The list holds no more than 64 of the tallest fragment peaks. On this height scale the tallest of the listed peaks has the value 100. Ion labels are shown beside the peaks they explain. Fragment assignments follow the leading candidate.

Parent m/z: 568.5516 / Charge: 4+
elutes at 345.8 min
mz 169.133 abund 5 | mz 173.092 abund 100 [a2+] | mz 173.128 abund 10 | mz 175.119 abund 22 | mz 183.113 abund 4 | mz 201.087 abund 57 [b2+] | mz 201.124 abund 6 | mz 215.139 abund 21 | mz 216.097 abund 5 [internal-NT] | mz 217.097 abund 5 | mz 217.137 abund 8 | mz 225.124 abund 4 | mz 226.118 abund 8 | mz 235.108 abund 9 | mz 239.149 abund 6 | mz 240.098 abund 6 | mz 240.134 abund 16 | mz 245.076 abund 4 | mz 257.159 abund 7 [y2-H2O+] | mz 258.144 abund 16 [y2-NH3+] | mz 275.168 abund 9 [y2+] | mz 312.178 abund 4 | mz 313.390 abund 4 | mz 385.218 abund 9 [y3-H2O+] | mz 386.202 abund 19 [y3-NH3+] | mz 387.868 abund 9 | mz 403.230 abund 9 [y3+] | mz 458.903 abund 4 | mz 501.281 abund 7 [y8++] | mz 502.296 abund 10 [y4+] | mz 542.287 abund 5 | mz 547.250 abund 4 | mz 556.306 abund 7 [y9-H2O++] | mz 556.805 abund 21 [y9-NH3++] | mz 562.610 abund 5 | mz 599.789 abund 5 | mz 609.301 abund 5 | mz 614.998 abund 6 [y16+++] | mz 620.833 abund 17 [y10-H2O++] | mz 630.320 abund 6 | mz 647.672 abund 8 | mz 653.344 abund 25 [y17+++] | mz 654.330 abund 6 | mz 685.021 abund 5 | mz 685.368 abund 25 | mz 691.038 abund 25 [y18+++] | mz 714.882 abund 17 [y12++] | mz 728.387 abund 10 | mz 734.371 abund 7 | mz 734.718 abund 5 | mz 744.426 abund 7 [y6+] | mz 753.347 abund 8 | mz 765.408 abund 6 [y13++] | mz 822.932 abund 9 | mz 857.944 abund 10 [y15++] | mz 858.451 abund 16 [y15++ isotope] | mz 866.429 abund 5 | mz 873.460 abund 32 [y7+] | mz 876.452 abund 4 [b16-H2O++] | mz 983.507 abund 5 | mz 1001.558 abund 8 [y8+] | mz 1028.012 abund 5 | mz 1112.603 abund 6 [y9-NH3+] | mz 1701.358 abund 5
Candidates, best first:
* AELDKANTGIEQKEELVQQK (prob. 0.99)
Mods: none
Elemental formula: C96H163N27O36
Monoisotopic mass: 2270.1754 Da
Intensity explained: 61%
Cleavages seen: 12 of 19
Source protein: Uncharacterized protein (TRIADDRAFT_60038, B3S747)
Protein positions: 85-104
Stretches of unproven order: A1-E2, A6-N7, G9-Q12, E15-L16, Q19-K20

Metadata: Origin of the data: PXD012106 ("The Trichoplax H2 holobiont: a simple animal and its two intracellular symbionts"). The specimen is from Trichoplax sp. H2. The sample: material: whole animals. Proteolysis: trypsin. Acquired on Q Exactive with HCD.